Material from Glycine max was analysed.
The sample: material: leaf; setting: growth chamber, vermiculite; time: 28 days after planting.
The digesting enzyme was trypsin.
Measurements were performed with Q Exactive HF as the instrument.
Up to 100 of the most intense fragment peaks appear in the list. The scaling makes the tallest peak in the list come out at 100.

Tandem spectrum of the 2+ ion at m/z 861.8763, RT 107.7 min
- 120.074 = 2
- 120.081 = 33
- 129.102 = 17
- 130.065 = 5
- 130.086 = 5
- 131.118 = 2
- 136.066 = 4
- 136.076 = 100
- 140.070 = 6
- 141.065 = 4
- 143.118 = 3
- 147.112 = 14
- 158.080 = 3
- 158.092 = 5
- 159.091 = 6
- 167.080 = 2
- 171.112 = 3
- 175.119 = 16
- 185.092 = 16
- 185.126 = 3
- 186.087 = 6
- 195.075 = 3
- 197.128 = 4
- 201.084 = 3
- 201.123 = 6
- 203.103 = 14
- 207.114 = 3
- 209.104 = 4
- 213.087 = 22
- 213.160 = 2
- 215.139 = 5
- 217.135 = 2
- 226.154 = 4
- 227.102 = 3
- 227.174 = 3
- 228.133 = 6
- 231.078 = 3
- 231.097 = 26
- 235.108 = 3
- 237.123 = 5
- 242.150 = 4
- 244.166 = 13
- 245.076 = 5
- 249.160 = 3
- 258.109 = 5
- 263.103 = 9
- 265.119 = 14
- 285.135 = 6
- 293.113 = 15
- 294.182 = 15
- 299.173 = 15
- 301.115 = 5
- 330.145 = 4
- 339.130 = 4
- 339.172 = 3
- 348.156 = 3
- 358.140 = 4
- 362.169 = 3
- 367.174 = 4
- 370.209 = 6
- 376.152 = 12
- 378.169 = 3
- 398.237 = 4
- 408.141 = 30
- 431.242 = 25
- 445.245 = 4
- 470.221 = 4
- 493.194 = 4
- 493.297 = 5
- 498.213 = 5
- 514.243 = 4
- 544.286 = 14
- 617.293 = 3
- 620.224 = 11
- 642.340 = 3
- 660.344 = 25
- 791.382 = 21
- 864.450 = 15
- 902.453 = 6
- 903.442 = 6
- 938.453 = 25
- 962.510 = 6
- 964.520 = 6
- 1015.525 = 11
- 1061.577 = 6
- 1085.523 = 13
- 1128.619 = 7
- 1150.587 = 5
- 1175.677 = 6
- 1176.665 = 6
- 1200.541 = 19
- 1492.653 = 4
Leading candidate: ETYEDFFMGTAHFK
Est. probability: 0.99
Modifications: none
Elemental formula: C80H107N17O24S
Calculated monoisotopic mass: 1721.7396 Da
Precursor error: -0.9 ppm
Backbone bonds with an ion: 9 of 13
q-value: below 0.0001
Measured neutral mass: 1721.738 Da
Stretches of unproven order: E1-T2, Y3-E4, G9-A11
Assignments:
| m/z | ion |
|---|---|
| 136.08 | immonium Y |
| 120.08 | immonium F |
| 408.14 | int(YED) |
| 231.10 | b2 |
| 938.45 | y8 |
| 660.34 | y6 |
| 431.24 | y3 |
| 213.09 | b2-H2O |
| 791.38 | y7 |
| 1200.54 | y10 |
| 129.10 | y1-H2O |
| 293.11 | int(YE) |
| 294.18 | y2 |
| 203.10 | a2 |
| 147.11 | y1 |
| 265.12 | int(TY) |
| 1085.52 | y9 |
| 376.15 | b3-H2O |
| 620.22 | b5-H2O |
| 263.10 | int(DF) |
| 285.14 | int(HF) |
| 237.12 | int(TY-CO) |
| 130.09 | y1-NH3 |
| 245.08 | int(ED) |
| 367.17 | int(GTAH) |
| 1492.65 | y12 |
| 209.10 | int(AH) |
| 642.34 | y6-H2O |
| 235.11 | int(DF-CO) |